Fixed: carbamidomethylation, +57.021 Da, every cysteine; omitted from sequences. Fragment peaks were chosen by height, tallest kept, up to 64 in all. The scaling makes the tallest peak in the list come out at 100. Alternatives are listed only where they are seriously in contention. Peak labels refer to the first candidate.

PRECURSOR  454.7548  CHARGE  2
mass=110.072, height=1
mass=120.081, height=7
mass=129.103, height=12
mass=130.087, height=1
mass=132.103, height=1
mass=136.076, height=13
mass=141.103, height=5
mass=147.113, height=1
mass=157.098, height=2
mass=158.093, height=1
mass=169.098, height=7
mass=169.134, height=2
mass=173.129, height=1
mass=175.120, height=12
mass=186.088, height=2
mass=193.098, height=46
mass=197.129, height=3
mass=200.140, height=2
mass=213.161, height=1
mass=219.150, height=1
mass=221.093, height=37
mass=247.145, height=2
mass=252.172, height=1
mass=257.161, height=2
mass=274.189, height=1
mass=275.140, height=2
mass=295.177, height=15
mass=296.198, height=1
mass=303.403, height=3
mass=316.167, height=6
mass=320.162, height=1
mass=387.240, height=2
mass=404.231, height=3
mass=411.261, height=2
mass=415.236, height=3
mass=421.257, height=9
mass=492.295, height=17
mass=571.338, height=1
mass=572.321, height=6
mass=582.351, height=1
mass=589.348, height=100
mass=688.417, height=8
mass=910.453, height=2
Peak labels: 175.120 -> y1+ +R | 274.189 -> y2+ +V | 421.257 -> y3+ +F | 492.295 -> y4+ +A | 589.348 -> y5+ +P | 295.177 -> y5++ | 688.417 -> y6+ +V | 221.093 -> b2+ +GY | 320.162 -> b3+ +V | 158.093 -> y1-NH3+ | 257.161 -> y2-NH3+ | 404.231 -> y3-NH3+ | 572.321 -> y5-NH3+ | 193.098 -> a2+ | 141.103 -> internal PA-CO | 169.098 -> internal PA | 169.134 -> internal VP-CO | 197.129 -> internal VP | 219.150 -> internal FV-CO | 247.145 -> internal FV | 316.167 -> internal PAF | 415.236 -> internal VPAF | 120.081 -> immonium F | 136.076 -> immonium Y
Putative peptide: GYVPAFVR [confident, 99%]
Monoisotopic mass: 907.4916 Da
Cleavages seen: 6 of 7
Protein: BcDNA.GH02431 (Dic1, Q9Y166)
Protein's organism: Drosophila melanogaster
Measured neutral mass: 907.495 Da

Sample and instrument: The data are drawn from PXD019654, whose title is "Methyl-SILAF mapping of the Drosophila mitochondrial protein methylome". organism=Drosophila melanogaster. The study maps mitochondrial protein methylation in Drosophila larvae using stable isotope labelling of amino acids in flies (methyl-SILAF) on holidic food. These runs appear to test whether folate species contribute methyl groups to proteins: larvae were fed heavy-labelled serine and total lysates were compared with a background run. The proteins underwent trypsin digestion. Fragmentation used: HCD.